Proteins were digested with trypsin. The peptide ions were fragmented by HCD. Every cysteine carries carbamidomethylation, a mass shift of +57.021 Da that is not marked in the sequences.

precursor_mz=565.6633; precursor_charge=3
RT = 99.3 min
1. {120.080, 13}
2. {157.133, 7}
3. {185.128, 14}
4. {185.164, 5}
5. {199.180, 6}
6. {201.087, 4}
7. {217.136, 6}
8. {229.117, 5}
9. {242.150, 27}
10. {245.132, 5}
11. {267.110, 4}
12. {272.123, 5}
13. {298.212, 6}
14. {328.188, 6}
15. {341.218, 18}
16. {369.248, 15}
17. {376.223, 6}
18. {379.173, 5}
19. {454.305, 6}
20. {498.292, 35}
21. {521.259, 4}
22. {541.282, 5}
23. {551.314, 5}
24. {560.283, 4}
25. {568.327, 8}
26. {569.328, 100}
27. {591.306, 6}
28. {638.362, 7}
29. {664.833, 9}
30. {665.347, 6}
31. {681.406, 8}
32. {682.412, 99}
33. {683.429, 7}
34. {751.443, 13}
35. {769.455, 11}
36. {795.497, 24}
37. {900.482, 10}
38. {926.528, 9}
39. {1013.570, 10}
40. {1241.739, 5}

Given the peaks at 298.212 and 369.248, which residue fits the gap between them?
A gap of 71.036 fits alanine (A), residue mass 71.037.

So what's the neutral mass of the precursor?
Mass (neutral) 1693.968 Da, computed as (m/z − 1.00728) × 3.

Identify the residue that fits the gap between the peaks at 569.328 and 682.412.
The spacing comes out at 113.084. That corresponds to leucine or isoleucine (L/I), residue mass 113.084.

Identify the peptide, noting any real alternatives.
IQVIDISMILAEAIR[+10.0083] - 99%

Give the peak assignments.
185.128 (y1), 201.087 (AE internal), 217.136 (MI-CO internal), 229.117 (ID internal), 242.150 (b2), 245.132 (MI internal), 272.123 (AEA internal), 298.212 (y2), 328.188 (VID internal), 341.218 (b3), 369.248 (y3), 454.305 (b4), 498.292 (y4), 551.314 (b5-H2O), 569.328 (b5), 682.412 (b6), 751.443 (b7-H2O), 769.455 (b7), 795.497 (y7), 900.482 (b8), 926.528 (y8), 1013.570 (b9)

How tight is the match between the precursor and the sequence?
theoretical_mz=565.6631; error=+0.3 ppm.

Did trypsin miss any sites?
Zero missed sites.

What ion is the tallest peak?
That peak, m/z 569.328, is b5: the first 5 residues (IQVID), charge 1+.